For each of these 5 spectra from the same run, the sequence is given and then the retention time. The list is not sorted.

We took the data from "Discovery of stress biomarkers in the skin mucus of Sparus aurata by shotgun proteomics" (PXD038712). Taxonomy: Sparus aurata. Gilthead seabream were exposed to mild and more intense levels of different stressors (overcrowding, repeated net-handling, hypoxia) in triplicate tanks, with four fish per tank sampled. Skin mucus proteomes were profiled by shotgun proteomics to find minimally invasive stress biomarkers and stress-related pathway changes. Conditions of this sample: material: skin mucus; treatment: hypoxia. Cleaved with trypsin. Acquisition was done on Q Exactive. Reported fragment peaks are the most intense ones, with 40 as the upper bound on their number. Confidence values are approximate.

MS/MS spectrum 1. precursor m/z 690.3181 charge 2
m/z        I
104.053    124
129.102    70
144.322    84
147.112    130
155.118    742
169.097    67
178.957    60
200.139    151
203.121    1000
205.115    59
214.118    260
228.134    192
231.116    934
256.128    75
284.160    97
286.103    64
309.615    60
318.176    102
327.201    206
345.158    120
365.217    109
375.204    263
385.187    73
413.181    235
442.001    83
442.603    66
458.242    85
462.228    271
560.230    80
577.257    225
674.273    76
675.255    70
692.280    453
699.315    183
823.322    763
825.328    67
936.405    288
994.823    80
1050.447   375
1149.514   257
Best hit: VMVNLMDDSGNGK 99%
Peak annotations: 203.12 -> a2, 231.12 -> b2, 823.32 -> y8, 692.28 -> y7, 1050.45 -> y10, 936.41 -> y9, 462.23 -> y5, 214.12 -> VN internal, 1149.51 -> y11, 577.26 -> y6, 327.20 -> VNL internal, 228.13 -> NL internal, 200.14 -> NL-28 internal, 147.11 -> y1, 104.05 -> Imm-M, 345.16 -> MVN internal, 318.18 -> y3, 458.24 -> MVNL internal, 560.23 -> y6-17, 674.27 -> y7-18, 129.10 -> y1-18, 675.26 -> y7-17
RT (min): 61.6

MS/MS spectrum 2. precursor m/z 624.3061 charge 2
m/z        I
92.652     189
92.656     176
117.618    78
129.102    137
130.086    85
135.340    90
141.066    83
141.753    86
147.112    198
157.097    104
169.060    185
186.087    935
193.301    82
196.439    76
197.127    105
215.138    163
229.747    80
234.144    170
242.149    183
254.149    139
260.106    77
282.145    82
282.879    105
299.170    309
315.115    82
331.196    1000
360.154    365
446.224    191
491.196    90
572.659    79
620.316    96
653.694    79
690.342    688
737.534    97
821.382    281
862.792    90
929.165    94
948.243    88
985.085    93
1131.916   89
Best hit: ANIQMPFDPSK 99%
Peak annotations: 331.20 -> y3, 186.09 -> b2, 690.34 -> y6, 360.15 -> PFD internal, 299.17 -> b3, 821.38 -> y7, 147.11 -> y1, 446.22 -> y4, 169.06 -> b2-17, 242.15 -> IQ internal, 234.14 -> y2, 129.10 -> y1-18, 491.20 -> MPFD internal, 130.09 -> y1-17, 282.15 -> b3-17, 260.11 -> QM internal
RT (min): 77.0

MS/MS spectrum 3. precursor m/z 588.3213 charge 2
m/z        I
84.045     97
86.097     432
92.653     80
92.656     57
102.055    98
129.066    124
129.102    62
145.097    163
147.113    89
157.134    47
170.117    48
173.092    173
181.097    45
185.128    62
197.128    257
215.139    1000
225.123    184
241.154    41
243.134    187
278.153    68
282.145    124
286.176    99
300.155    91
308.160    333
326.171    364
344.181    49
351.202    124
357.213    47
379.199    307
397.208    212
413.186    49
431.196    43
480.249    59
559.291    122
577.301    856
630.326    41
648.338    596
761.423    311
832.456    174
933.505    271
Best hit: EITALAPTTMK 99%
Peak annotations: 215.14 -> a2, 577.30 -> y5, 648.34 -> y6, 86.10 -> Imm-L/I, 326.17 -> b3-18, 761.42 -> y7, 379.20 -> y3, 933.51 -> y9, 397.21 -> b4-18, 243.13 -> b2, 225.12 -> b2-18, 832.46 -> y8, 173.09 -> TA internal, 145.10 -> TA-28 internal, 282.15 -> PTT-18 internal, 559.29 -> y5-18, 286.18 -> ITA internal, 102.06 -> a1, 84.05 -> Imm-E-18, 300.16 -> PTT internal, 147.11 -> y1, 278.15 -> y2, 185.13 -> AL internal, 129.10 -> y1-18, 480.25 -> y4, 344.18 -> b3, 157.13 -> AL-28 internal, 357.21 -> TALA internal, 431.20 -> PTTM internal, 630.33 -> y6-18
RT (min): 56.5

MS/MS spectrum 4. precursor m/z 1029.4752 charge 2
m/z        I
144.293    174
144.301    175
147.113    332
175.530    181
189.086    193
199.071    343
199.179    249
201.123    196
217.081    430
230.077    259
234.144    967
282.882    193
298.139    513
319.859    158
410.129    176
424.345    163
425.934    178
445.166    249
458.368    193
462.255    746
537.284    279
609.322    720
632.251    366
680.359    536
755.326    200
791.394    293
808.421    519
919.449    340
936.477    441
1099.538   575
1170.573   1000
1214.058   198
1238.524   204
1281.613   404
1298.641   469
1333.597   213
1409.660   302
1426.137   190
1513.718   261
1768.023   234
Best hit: DTVDNSQQAYQQAFDISK 99%
Peak annotations: 1170.57 -> y10, 234.14 -> y2, 462.26 -> y4, 609.32 -> y5, 1099.54 -> y9, 680.36 -> y6, 808.42 -> y7, 298.14 -> b3-18, 1298.64 -> y11, 936.48 -> y8, 217.08 -> b2, 1281.61 -> y11-17, 632.25 -> b6, 199.07 -> b2-18, 919.45 -> y8-17, 147.11 -> y1, 1409.66 -> y12-17, 791.39 -> y7-17, 1513.72 -> y13, 230.08 -> DN internal, 445.17 -> DNSQ internal, 201.12 -> TV internal, 189.09 -> a2
RT (min): 86.5

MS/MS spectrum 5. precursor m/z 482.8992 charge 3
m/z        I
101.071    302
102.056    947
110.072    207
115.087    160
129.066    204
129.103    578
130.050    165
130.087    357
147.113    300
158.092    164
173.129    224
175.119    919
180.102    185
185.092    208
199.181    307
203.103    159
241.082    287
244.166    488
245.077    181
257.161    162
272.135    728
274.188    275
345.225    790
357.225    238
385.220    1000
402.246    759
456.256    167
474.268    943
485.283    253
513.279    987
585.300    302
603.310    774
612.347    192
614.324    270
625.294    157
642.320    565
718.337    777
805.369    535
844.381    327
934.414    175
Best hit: RDIQESDEEAVR 99%
Peak annotations: 385.22 -> b3, 513.28 -> b4, 102.06 -> Imm-E, 474.27 -> y4, 175.12 -> y1, 345.23 -> y3, 718.34 -> y6, 603.31 -> y5, 272.14 -> b2, 642.32 -> b5, 805.37 -> y7, 844.38 -> b7, 101.07 -> Imm-Q, 585.30 -> y5-18, 274.19 -> y2, 614.32 -> a5, 485.28 -> a4, 357.23 -> a3, 245.08 -> DE internal, 934.41 -> y8, 456.26 -> y4-18, 158.09 -> y1-17, 257.16 -> y2-17, 625.29 -> b5-17
RT (min): 20.1